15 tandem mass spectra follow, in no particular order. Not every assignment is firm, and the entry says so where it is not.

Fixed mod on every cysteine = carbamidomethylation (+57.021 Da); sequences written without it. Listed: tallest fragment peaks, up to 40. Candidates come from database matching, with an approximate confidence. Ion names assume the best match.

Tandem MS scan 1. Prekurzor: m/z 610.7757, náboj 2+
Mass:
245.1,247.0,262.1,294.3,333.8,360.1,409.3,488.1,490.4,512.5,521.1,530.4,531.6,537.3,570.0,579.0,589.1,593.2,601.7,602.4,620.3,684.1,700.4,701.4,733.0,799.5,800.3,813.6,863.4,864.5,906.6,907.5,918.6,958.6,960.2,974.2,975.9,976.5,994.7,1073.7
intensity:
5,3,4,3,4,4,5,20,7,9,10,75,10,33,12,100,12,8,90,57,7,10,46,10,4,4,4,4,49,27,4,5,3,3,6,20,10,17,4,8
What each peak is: y2 +SR 262.1, y3 +M[Oxidation] 409.3, y4 +Q 537.3, y5 +Y 700.4, y6 +Y 863.4, y7 +I 976.5, y8 +P 1073.7, y7-H2O 958.6, precursor-H2O++ 601.7, y5 M+1 701.4, y6 M+1 864.5
First choice: M[Oxidation]PIYYQM[Oxidation]SR (prob. 0.99)

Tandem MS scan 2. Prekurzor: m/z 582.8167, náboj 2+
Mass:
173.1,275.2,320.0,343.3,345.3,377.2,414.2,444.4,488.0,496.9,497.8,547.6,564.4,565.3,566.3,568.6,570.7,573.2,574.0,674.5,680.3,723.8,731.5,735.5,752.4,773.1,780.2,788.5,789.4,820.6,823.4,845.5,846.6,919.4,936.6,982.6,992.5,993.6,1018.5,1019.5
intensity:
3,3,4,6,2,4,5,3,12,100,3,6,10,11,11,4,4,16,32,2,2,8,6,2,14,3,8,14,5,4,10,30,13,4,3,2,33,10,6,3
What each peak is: y3 +MVK 377.2, y5 +MG 565.3, y8 +KIW 992.5, y8++ 496.9, b2 +AT 173.1, b4 +KI 414.2, b6 +WM 731.5, b7 +G 788.5, b8 +M 919.4, b9 +V 1018.5, precursor-H2O++ 574.0, b7 M+1 789.4, y8 M+1 993.6, b9 M+1 1019.5
First choice: ATKIWMGMVK (prob. 0.99)

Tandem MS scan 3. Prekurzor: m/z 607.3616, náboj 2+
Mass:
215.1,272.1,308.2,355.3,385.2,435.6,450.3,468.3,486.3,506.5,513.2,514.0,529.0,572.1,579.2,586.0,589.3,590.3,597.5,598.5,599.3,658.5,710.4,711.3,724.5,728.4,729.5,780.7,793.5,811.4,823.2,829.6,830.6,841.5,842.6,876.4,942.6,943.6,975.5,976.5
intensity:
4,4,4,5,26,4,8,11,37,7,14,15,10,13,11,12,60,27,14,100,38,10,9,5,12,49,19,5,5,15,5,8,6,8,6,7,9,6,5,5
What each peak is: y3 +PLR 385.2, y7 841.5, y8 +T 942.6, b3 +LGT 272.1, b8 829.6, b4-H2O 355.3, b6-H2O 597.5, b8-H2O 811.4, b5-H2O or y4-H2O 468.3, y4 or b5 486.3, b7-H2O or y6-H2O 710.4, y6 or b7 728.4, precursor-H2O++ 598.5, y8 M+1 943.6
First choice: LGTTLELTPLR (prob. 0.99)

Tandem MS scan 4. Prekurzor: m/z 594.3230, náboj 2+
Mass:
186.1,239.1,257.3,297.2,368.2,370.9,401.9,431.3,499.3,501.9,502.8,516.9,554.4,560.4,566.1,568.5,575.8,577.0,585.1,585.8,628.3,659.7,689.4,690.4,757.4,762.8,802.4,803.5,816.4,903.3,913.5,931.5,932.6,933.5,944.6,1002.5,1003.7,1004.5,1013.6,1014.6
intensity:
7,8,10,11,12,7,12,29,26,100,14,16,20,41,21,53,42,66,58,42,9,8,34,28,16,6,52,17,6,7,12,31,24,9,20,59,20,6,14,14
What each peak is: y3 +QKR 431.3, y4 +E 560.4, y5 +E 689.4, y6 +L 802.4, y6++ 401.9, y7 +E 931.5, y8 +A 1002.5, y8++ 501.9, y9++ +K 566.1, b2 +GK 186.1, b3 +A 257.3, b5 +EL 499.3, b6 +E 628.3, b7 +E 757.4, b9 +QK 1013.6, y7-H2O 913.5, b3-H2O 239.1, b4-H2O 368.2, precursor-H2O++ 585.1, y6 M+1 803.5, y8 M+1 1003.7
First choice: GKAELEEQKR (prob. 0.99)

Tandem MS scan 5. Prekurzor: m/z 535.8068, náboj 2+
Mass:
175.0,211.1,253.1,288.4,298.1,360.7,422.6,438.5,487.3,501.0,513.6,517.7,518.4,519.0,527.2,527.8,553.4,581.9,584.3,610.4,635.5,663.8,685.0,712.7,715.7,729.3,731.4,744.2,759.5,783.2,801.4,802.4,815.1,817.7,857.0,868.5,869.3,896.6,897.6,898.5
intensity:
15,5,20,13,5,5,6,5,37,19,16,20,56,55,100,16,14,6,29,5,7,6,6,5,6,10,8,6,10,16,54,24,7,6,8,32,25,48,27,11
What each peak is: y1 +R 175.0, y2 +L 288.4, y4 +QA 487.3, y6 +QE 744.2, y7 +G 801.4, b5 584.3, b7 +QA 783.2, b8 +L 896.6, b2-NH3 253.1, precursor-H2O++ 527.2, y7 M+1 802.4, b8 M+1 897.6
First choice: LRGQEQALR (prob. 0.99)

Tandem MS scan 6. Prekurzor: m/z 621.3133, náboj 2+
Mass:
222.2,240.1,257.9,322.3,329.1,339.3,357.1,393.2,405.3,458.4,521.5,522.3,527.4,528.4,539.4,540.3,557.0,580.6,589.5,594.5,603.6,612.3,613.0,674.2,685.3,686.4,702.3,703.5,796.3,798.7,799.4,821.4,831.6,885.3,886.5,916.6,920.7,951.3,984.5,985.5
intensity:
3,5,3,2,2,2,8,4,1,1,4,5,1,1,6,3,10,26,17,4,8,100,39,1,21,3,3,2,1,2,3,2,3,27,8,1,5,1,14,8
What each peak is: y2 +M[Oxidation]R 322.3, y3 +A 393.2, y4 +E 522.3, y5 +Y 685.3, y7 +SI 885.3, y8 +V 984.5, y9++ +K 557.0, b2 +EK 257.9, b3 +V 357.1, b8 920.7, b2-H2O 240.1, b3-H2O 339.3, b5-H2O 539.4, b6-H2O 702.3, b7-H2O 831.6, a3 329.1, a7 821.4, precursor-H2O++ 612.3, y5 M+1 686.4, y7 M+1 886.5, y8 M+1 985.5
First choice: EKVSIYEAM[Oxidation]R (prob. 0.99)

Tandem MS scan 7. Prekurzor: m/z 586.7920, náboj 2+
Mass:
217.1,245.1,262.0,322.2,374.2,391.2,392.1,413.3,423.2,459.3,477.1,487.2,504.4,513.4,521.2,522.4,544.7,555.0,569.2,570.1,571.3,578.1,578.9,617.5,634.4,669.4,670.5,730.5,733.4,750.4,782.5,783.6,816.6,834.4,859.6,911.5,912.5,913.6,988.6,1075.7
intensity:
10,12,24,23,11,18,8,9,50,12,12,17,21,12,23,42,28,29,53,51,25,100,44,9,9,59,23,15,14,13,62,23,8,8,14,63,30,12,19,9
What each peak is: y2 +FR 322.2, y3 +T 423.2, y4 +V 522.4, y5 +M[Oxidation] 669.4, y6 +L 782.5, y7 +E 911.5, y8++ +N 513.4, b3 +FNE 391.2, b6 +LM[Oxidation]V 750.4, b2-NH3 245.1, b3-NH3 374.2, b4-NH3 487.2, b5-NH3 634.4, b6-NH3 733.4, b7-NH3 834.4, b2 or y4++ 262.0, precursor-H2O++ 578.1, y5 M+1 670.5, y6 M+1 783.6, y7 M+1 912.5
First choice: FNELM[Oxidation]VTFR (prob. 0.99)

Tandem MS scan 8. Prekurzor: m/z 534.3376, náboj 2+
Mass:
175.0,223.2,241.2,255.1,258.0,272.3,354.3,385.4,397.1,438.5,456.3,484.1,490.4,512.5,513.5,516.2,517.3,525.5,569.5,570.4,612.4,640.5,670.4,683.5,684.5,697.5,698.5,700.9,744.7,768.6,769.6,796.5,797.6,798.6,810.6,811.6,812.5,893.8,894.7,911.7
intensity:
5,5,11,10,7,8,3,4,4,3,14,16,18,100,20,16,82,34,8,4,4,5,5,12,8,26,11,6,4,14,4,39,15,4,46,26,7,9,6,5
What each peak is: y1 +R 175.0, y2 +P 272.3, y3 +L 385.4, y4 +A 456.3, y5 +L 569.5, y6 +A 640.5, y7 +G 697.5, y8 +L 810.6, y9++ +R 484.1, b6 612.4, b7 +A 683.5, b8 +L 796.5, y2-NH3 255.1, b2-NH3 241.2, b3-NH3 354.3, a8 768.6, precursor-H2O++ 525.5, y5 M+1 570.4, y7 M+1 698.5, b8 M+1 797.6, y8 M+1 811.6
First choice: TRLGALALPR (prob. 0.99)

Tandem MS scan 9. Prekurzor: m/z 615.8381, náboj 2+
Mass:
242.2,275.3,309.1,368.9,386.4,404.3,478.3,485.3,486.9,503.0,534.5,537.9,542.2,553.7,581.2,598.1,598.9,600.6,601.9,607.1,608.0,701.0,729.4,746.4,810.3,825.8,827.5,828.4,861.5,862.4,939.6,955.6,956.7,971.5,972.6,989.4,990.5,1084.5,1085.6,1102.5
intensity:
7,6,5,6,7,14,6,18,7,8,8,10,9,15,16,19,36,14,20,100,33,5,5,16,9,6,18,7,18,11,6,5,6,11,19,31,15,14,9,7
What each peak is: y2 +KK 275.3, y3 +E 404.3, y6 +LND 746.4, y7 +D 861.5, y8 +Q 989.4, b2 +LK 242.2, b4 +QD 485.3, b5 +L 598.1, b7 +ND 827.5, b8 +E 956.7, b9 +K 1084.5, y3-H2O 386.4, y6-NH3 729.4, y8-H2O 971.5, y8-NH3 972.6, b5-NH3 581.2, b7-NH3 810.3, b8-NH3 939.6, precursor-H2O++ 607.1, b7 M+1 828.4, y7 M+1 862.4, y8 M+1 990.5, b9 M+1 1085.6
First choice: LKQDLNDEKK (prob. 0.99)

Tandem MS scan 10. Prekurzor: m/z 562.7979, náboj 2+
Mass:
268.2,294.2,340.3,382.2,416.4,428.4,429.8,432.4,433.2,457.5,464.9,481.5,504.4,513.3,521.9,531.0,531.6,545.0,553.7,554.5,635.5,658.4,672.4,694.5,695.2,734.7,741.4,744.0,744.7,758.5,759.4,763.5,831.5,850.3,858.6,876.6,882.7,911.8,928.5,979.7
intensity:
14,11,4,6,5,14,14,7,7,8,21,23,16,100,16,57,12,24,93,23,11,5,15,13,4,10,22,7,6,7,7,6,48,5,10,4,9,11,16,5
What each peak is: y2 +M[Oxidation]K 294.2, y6 758.5, y8 +AV 928.5, y8++ 464.9, b3 +VPA 268.2, b7 694.5, b8 +H 831.5, b8++ 416.4, y6-NH3 741.4, y9++ or y4-NH3 513.3, precursor-H2O++ 553.7
First choice: VPAVNNVHM[Oxidation]K (prob. 0.99)

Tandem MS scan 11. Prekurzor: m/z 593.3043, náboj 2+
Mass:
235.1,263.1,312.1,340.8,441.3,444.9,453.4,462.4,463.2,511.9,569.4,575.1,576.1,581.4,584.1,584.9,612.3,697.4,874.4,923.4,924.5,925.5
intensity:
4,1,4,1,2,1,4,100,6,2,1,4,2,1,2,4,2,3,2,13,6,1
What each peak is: y2 +HR 312.1, y3 +E 441.3, y5 +QK 697.4, y7 +PE 923.4, y7++ 462.4, b2 +YV 263.1, b7 874.4, y7-H2O++ 453.4, a2 235.1, y7 M+1 924.5
First choice: YVPEQKEHR (prob. 0.99)

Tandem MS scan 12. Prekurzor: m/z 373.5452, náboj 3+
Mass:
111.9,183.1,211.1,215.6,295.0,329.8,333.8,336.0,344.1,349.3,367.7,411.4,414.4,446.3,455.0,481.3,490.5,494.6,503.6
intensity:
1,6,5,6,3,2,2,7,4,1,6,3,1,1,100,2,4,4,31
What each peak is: y6++ 329.8, y7++ +Y 411.4, y8++ +S 455.0, b2 +[Gln->pyro-Glu]-QV 211.1, a2 183.1, precursor-H2O+++ 367.7
First choice: [Gln->pyro-Glu]-QVSYLASIVR (prob. 0.85)

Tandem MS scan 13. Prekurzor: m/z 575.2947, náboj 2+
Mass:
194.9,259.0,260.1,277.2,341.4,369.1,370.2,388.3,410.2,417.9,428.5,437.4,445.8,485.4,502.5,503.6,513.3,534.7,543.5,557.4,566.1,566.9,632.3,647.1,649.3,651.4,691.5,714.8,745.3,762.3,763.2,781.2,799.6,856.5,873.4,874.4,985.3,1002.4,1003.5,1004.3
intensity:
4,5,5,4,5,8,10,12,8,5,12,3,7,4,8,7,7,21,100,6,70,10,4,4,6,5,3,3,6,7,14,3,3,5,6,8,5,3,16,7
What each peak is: y3 +KIK 388.3, y5 +ED 632.3, y8 +EQL 1002.4, b2 +M[Oxidation]E 277.2, b5 +QLE 647.1, b6 +D 762.3, b8 +KI 1003.5, y3-H2O 370.2, y4-H2O 485.4, y7-NH3 856.5, y7-H2O++ 428.5, b2-H2O 259.0, precursor-H2O++ 566.1
First choice: M[Oxidation]EQLEDKIK (prob. 0.99)

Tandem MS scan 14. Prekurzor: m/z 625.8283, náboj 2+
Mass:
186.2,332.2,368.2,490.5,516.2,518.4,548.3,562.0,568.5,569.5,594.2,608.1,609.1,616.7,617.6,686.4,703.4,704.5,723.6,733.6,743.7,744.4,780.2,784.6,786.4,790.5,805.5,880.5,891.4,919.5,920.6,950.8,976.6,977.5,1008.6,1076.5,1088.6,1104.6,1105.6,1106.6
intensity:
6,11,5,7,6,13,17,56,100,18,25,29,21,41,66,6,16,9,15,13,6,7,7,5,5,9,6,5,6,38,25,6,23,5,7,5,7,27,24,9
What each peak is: y3 +GKK 332.2, y5 +SE 548.3, y7 +GQ 733.6, y10++ +RFV 568.5, b4 518.4, b6 +GQ 703.4, b7 +S 790.5, b8 +E 919.5, b9 +G 976.6, b10 +K 1104.6, b6-NH3 686.4, a8 891.4, precursor-H2O++ 616.7, b6 M+1 704.5, b8 M+1 920.6, b9 M+1 977.5, b10 M+1 1105.6
First choice: DRFVGQSEGKK (prob. 0.99)

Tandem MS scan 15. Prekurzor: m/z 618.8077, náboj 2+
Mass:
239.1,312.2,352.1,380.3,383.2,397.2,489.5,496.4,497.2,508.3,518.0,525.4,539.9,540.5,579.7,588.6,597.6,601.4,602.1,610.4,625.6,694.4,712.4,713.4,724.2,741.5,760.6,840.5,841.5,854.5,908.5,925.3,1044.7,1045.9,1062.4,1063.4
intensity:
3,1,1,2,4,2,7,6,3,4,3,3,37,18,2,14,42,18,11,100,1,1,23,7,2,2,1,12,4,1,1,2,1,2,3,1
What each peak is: -
First choice: SSHNELEKHR (prob. 0.55)

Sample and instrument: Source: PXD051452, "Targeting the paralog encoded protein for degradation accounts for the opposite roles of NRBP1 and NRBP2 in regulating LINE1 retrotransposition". Organism(s): Homo sapiens. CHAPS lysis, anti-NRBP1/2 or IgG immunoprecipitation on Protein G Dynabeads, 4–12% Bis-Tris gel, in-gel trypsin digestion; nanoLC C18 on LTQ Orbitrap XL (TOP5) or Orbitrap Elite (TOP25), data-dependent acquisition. Proteins were proteolysed with trypsin. MS2 resolution: low (0.5 m/z tolerance).